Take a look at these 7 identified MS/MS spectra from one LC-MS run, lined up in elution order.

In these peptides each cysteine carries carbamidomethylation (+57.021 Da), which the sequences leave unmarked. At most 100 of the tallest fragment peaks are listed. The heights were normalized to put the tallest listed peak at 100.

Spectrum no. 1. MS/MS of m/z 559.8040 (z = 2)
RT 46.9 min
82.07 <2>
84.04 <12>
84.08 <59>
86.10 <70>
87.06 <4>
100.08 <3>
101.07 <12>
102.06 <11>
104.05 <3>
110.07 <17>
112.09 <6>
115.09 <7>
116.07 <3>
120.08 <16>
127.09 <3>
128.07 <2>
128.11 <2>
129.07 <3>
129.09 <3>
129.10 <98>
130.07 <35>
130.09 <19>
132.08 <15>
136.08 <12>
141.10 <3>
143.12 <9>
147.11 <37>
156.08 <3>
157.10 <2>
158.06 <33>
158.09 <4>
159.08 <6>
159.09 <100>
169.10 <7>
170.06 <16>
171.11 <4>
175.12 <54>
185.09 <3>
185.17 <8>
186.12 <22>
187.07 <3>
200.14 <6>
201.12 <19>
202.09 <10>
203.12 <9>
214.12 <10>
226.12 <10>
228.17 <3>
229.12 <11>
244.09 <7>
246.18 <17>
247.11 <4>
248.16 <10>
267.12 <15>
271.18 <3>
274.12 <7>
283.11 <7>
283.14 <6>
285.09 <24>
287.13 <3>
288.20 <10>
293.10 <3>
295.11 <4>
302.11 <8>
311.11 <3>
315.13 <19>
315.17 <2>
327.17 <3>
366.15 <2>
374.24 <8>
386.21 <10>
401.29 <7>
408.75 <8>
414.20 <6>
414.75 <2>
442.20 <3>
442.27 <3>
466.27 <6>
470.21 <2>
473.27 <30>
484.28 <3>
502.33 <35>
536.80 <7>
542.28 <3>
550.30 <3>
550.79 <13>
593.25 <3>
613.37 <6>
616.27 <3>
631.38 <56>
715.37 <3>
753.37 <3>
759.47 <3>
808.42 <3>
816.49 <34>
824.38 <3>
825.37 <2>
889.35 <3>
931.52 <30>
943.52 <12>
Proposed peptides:
#1 WDGKETIIR at M+1 (prob. 99%)
PTMs: none
Matched intensity: 43%
Source protein: Fatty acid binding protein 4 (LOC100223994, H0ZN48)
Species: Taeniopygia guttata
Order not fixed by the main ion series: none
Fragment annotation:
imm E-H2O	84.04
imm K-NH3	84.08
imm L/I	86.10
imm E	102.06
imm R-NH3	112.09
y1-NH3	158.09
imm W	159.09
y1	175.12
y2-NH3	271.18
a2	274.12
y2	288.20
b2	302.11
internal-GKE	315.17
y3	401.29
y7++	408.75
y8++	466.27
b4-NH3	470.21
y4	502.33
p-H2O++	550.30
p-NH3++	550.79
y5-H2O	613.37
b5	616.27
y5	631.38
y6	759.47
y7	816.49
y8	931.52

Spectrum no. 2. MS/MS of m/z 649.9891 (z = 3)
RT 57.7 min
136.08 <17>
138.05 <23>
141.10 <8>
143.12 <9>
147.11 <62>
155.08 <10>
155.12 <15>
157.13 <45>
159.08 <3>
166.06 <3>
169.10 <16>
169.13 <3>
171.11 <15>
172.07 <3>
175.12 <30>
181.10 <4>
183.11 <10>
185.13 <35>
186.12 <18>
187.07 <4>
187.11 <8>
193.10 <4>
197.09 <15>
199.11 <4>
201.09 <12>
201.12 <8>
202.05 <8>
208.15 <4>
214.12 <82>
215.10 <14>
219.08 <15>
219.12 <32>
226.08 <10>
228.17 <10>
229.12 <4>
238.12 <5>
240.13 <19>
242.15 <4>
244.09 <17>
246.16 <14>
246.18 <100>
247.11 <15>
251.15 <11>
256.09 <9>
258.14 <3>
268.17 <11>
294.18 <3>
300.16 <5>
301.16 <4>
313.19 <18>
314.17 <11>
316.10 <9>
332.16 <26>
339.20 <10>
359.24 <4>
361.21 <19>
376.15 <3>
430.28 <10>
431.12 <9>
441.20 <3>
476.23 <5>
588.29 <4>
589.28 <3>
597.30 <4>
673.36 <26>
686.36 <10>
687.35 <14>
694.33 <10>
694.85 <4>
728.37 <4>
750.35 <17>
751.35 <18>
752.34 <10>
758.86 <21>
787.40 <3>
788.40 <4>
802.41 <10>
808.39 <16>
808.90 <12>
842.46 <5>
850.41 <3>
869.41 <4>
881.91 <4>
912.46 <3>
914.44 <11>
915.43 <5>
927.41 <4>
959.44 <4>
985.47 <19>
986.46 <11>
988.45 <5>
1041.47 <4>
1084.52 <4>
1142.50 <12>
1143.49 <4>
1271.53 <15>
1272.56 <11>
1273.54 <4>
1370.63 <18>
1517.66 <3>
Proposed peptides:
#1 LAM[Oxidation]VETNSQDRPLDDVK at M+1 (prob. 99%)
PTMs: oxidation on M3
Matched intensity: 30%
Source protein: Peptidyl-prolyl cis-trans isomerase (PPIL1, B5FXA7)
Species: Taeniopygia guttata
Order not fixed by the main ion series: L1-A2, E5-L13
Fragment annotation:
y1	147.11
a2	157.13
b2	185.13
y2-H2O	228.17
y2	246.18
b3-CH4SO	268.17
b3	332.16
y3	361.21
internal-M[Oxidation]VE	376.15
internal-PLDD	441.20
y4	476.23
y13-NH3++	750.35
y13++	758.86
y14++	808.39
y15++	881.91

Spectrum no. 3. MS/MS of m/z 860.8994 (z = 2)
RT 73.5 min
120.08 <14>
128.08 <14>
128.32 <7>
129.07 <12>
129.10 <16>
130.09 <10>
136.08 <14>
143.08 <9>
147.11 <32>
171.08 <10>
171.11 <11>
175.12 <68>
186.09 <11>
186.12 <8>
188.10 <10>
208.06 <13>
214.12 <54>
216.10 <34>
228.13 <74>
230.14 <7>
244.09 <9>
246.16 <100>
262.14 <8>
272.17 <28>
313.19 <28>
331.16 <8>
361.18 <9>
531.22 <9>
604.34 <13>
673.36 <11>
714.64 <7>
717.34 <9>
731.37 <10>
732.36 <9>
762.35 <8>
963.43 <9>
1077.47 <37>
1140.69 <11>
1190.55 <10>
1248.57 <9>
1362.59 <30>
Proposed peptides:
#1 INMN[Deamidated]GINNSNGMVDAR (prob. 90%)
PTMs: deamidation on N4
Matched intensity: 45%
Source protein: Ubiquitin conjugating enzyme E2 V2 (UBE2V2, A0A674HVR9)
Species: Taeniopygia guttata
Order not fixed by the main ion series: I1-N2, N4-G5, N8-S9, N10-V13
Fragment annotation:
internal-GI	171.11
y1	175.12
b2	228.13
y2	246.16
y3	361.18
b5	531.22
y7	762.35
y9	963.43
y10	1077.47
y11	1190.55
y13	1362.59

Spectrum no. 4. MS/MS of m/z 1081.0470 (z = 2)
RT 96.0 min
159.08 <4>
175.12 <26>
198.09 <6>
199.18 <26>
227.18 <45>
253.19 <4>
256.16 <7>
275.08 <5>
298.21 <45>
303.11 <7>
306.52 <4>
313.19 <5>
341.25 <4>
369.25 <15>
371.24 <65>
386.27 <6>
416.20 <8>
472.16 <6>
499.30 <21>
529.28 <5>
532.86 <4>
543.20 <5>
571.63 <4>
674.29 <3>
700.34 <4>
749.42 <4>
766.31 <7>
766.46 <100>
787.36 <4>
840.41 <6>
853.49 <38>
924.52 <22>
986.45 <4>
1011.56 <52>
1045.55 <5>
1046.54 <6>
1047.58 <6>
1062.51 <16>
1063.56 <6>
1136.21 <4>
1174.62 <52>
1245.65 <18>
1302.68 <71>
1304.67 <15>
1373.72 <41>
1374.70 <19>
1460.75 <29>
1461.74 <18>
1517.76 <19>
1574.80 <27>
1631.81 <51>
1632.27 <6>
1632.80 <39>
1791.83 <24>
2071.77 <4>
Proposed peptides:
#1 LLAACGGGSAGAYSASPGLQPVR at M+1 (prob. 99%)
PTMs: only the fixed ones
Matched intensity: 81%
Order not fixed by the main ion series: P17-L19, P21-V22
Fragment annotation:
internal-SA	159.08
y1	175.12
a2	199.18
b2	227.18
internal-LAA	256.16
internal-CGG	275.08
b3	298.21
internal-AAC	303.11
a4	341.25
b4	369.25
y3	371.24
internal-LAAC	416.20
y4	499.30
b5	529.28
b8	700.34
y7-NH3	749.42
y7	766.46
b9	787.36
b10-H2O	840.41
y8	853.49
y9	924.52
y10	1011.56
y11	1174.62
y12	1245.65
y13	1302.68
y14	1373.72
y15	1460.75
y16	1517.76
y17	1574.80
y18	1631.81
y19	1791.83

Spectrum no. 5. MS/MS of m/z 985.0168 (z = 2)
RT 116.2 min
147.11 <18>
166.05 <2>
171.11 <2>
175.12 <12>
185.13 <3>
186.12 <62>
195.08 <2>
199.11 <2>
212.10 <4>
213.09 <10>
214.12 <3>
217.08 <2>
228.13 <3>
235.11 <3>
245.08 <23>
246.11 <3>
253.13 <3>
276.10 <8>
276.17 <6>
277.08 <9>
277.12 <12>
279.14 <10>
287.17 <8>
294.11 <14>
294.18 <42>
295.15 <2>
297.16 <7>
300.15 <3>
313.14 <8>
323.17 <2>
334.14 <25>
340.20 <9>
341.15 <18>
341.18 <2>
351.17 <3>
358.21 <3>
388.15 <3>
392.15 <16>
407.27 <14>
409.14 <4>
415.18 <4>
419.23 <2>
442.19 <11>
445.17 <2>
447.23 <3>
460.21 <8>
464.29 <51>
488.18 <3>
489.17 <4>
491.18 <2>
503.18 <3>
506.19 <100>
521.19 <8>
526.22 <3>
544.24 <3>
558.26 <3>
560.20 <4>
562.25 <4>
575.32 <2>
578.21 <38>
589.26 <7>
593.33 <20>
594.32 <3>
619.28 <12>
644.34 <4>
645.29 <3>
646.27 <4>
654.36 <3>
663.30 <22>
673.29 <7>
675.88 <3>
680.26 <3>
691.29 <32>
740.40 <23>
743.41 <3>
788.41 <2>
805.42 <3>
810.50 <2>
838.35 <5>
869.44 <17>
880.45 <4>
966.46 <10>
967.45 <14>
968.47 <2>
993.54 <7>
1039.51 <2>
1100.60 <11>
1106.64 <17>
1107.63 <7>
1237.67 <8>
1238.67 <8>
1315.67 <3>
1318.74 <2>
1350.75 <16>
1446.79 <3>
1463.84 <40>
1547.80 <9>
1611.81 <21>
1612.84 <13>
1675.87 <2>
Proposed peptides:
#1 ATGKPAQYIAVHIIPDQM[Oxidation] (prob. 99%)
PTMs: oxidation on M18
Matched intensity: 33%
Cleavage: one end was not made by the enzyme
Order not fixed by the main ion series: A1-K4, P5-Q7, Y8-I9, A10-V11
Fragment annotation:
y1	166.05
b3-H2O	212.10
y2-H2O	276.10
y2-NH3	277.08
internal-TGK	287.17
y2	294.11
internal-PAQ	297.16
b4-H2O	340.20
internal-PDQ	341.15
b4-NH3	341.18
b4	358.21
y3	409.14
y4-CH4SO	442.19
y4-H2O	488.18
y4-NH3	489.17
y4	506.19
y5	619.28
internal-PAQYIA	644.34
b7	654.36
b13++	675.88
y7-CH4SO	805.42
y9	1039.51
b11	1100.60
b12	1237.67
b12 13C	1238.67
y11	1315.67
b13	1350.75
b14	1463.84
y14	1611.81

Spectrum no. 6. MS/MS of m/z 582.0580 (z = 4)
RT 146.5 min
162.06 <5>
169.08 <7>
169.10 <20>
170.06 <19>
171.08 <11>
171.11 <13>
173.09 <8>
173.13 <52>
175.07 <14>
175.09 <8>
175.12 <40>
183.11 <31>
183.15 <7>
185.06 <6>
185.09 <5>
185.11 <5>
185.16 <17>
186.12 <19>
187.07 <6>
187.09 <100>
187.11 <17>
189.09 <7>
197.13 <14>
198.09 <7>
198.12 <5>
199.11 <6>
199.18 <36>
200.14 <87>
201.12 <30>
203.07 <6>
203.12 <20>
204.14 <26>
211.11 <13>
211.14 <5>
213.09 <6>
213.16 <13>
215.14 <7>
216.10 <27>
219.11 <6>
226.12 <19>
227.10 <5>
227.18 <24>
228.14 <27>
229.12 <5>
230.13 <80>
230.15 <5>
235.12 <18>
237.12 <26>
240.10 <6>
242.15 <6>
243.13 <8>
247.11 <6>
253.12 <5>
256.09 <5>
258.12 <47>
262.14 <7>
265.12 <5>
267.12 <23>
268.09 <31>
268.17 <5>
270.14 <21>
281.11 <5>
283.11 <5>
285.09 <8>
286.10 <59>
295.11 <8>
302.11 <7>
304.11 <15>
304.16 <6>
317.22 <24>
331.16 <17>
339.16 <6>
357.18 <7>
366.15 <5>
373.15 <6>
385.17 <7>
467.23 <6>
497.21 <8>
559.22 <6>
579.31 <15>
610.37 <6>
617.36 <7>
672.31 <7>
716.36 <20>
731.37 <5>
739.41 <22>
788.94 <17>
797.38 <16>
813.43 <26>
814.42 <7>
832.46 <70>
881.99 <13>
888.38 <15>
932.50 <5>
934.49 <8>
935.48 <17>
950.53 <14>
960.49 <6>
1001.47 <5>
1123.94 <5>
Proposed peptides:
#1 AWDSTVSVEEIRPHVTELVR at M+2 (prob. 99%)
PTMs: none
Matched intensity: 25%
Source protein: Glutathione peroxidase (GPX7, A0A674GPA2)
Species: Taeniopygia guttata
Order not fixed by the main ion series: A1-W2, I11-R12, P13-V15, T16-V19
Fragment annotation:
y1	175.12
a2	230.13
b2	258.12
internal-DST-H2O	286.10
internal-DST	304.11
b3	373.15
internal-HVTE	467.23
y10++	610.37
y5	617.36
y12++	739.41
y13++	788.94
y14++	832.46
y15++	881.99
y16++	932.50
y8	950.53

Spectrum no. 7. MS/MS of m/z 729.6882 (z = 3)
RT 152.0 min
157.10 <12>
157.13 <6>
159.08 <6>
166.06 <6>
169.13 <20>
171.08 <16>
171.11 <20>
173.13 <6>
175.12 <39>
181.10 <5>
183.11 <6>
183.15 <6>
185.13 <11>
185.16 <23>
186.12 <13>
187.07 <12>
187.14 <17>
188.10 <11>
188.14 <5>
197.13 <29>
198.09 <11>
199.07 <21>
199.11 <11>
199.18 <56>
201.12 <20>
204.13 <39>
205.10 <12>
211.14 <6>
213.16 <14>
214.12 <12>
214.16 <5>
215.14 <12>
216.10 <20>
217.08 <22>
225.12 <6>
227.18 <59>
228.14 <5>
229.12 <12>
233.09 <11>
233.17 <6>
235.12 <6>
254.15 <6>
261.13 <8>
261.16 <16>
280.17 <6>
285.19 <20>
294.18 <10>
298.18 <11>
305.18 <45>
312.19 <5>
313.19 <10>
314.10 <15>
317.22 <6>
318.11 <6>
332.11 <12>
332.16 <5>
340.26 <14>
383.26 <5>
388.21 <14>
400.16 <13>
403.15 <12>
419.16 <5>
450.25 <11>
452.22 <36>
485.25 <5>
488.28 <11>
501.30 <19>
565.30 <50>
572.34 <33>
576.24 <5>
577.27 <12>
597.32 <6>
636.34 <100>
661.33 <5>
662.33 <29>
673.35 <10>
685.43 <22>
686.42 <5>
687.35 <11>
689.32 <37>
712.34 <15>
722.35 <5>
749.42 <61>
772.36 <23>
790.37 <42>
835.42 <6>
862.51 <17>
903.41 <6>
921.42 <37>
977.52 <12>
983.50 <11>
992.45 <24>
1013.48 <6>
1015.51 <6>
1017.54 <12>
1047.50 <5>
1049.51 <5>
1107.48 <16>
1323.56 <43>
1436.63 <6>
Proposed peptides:
#1 KADCTITMADTDLLALM[Oxidation]TGK at M+2 (prob. 99%)
PTMs: oxidation on M17
Matched intensity: 45%
Source protein: Sterol carrier protein 2 (SCP2, H0ZFP9)
Species: Taeniopygia guttata
Order not fixed by the main ion series: K1-T5, T11-D12, G19-K20
Fragment annotation:
b2-NH3	183.11
y2-H2O	186.12
y2	204.13
y3	305.18
internal-DTD-H2O	314.10
internal-MAD	318.11
internal-DTD	332.11
internal-ADTD	403.15
internal-TMAD	419.16
y4	452.22
y5-CH4SO	501.30
y5	565.30
y6-CH4SO	572.34
b5	576.24
y6	636.34
a6	661.33
a6 13C	662.33
b6	689.32
y7	749.42
b7-H2O	772.36
b7	790.37
y8	862.51
b8-H2O	903.41
b8	921.42
b9	992.45
b10	1107.48
b12	1323.56
b13	1436.63

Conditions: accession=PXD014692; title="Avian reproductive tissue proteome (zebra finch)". The sample originates from Taeniopygia guttata. Experimental condition: run type: fraction series; extract: RIPA buffer protein extract, SDS-PAGE in-gel tryptic digest. Digestion was done with trypsin. The measurements used Q Exactive as the mass spectrometer and HCD for fragmentation.